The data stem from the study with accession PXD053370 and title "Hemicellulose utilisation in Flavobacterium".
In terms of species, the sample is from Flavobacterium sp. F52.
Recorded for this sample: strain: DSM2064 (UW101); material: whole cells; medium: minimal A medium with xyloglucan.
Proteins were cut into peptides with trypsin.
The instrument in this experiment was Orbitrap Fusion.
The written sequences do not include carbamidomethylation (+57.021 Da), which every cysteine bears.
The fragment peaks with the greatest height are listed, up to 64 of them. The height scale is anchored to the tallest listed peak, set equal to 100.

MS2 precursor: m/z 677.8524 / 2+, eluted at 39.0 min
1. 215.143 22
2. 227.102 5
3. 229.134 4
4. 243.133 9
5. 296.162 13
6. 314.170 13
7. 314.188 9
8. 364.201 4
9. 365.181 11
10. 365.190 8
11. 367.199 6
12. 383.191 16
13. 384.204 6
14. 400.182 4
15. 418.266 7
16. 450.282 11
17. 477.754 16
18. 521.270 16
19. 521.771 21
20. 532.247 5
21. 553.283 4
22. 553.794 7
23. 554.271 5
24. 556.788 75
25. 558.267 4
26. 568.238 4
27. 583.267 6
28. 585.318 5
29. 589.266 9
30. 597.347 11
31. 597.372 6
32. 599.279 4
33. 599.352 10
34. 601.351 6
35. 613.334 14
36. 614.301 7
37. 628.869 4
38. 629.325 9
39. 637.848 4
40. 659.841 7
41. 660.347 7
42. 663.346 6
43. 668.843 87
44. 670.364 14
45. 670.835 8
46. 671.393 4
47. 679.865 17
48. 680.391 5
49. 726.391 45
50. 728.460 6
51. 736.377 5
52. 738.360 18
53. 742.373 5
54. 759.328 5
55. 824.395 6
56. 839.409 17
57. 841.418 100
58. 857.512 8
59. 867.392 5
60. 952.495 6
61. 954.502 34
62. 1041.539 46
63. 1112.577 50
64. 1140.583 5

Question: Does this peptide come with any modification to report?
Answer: No.

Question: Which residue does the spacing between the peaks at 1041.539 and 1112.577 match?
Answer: The step is 71.038; alanine (A) has residue mass 71.037 and matches it.

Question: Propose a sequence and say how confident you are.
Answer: EIASLDEFFKR (confidence 99%)

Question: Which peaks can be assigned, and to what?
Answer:
* 841.418 = y6
* 668.843 = precursor-H2O^2
* 556.788 = y9^2
* 1112.577 = y9
* 1041.539 = y8
* 726.391 = y5
* 954.502 = y7
* 477.754 = y7^2
* 383.191 = b4-H2O
* 521.270 = y8^2
* 613.334 = y10^2
* 296.162 = b3-H2O
* 314.170 = b3
* 597.347 = y4
* 450.282 = y3
* 243.133 = b2
* 824.395 = y6-NH3

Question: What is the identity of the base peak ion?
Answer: Assignment for m/z 841.418: y6, i.e. the last 6 residues (DEFFKR), charge 1+.

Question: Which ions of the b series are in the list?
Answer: b2 and b3.